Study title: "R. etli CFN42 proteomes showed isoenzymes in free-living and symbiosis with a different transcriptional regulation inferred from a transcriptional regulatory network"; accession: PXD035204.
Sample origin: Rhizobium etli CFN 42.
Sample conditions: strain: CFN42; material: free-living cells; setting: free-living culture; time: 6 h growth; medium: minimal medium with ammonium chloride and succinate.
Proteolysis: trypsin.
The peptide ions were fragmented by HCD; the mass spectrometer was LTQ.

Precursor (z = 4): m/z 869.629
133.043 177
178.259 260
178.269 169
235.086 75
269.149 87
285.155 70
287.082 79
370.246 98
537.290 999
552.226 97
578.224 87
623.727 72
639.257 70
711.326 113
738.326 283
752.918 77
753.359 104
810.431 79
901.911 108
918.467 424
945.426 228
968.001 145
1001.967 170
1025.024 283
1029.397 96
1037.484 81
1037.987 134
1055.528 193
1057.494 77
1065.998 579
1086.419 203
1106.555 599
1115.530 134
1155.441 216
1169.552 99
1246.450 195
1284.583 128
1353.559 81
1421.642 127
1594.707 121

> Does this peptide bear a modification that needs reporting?
Yes (oxidation on M5, carbamidomethylation on C9 and carbamidomethylation on C11).

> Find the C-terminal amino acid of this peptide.
R = arginine.

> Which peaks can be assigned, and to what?
- 537.290: y4
- 269.149: y4++
- 753.359: y6
- 1169.552: y10
- 1284.583: y11
- 1421.642: y12
- 711.326: y12++
- 901.911: y15++
- 945.426: y16++
- 1001.967: y17++
- 1037.484: y18++
- 1065.998: y19++
- 1115.530: y20++
- 639.257: b6
- 738.326: b7
- 1029.397: b9
- 1086.419: b10
- 1246.450: b11
- 623.727: b11++
- 1057.494: y19-NH3++
- 133.043: immonium C(cam)
- 1037.987: y18++ iso1

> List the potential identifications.
DAHPM(ox)AVMC(cam)GC(cam)VGALSAFYHDSTDITDPHQR
Posterior probability: 0.98

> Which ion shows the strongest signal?
At m/z 537.290 the ion is y4, which denotes the last 4 residues (PHQR), charge 1+.

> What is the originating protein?
Citrate synthase (gltA, Q2K8X4), residues 128 to 158.

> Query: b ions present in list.
b6, b7, b9, b10 and b11.